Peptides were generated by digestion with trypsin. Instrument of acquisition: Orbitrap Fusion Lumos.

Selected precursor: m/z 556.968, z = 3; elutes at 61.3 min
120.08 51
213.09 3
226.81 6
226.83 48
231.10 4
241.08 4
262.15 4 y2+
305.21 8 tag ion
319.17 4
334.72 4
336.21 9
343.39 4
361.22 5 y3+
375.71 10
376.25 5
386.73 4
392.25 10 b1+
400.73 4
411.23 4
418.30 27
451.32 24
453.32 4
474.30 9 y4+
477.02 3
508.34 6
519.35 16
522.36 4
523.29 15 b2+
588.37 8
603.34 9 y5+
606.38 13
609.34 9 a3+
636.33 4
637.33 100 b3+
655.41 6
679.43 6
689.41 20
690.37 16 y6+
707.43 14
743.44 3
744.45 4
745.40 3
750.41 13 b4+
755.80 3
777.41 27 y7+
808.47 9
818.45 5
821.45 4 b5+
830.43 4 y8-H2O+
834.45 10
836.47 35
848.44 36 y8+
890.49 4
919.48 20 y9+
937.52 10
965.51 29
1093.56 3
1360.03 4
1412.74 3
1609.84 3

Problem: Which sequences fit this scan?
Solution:
#1 (+304.21)-SMNIAASSELVSR: 99%

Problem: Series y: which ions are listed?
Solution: y2, y3, y4, y5, y6, y7, y8 and y9.

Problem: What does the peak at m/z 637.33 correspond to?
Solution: The peak at m/z 637.33 is assigned to b3+, which represents the first 3 residues (SMN), charge 1+.

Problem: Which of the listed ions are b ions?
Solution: b1, b2, b3, b4 and b5.

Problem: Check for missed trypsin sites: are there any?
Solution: No, none.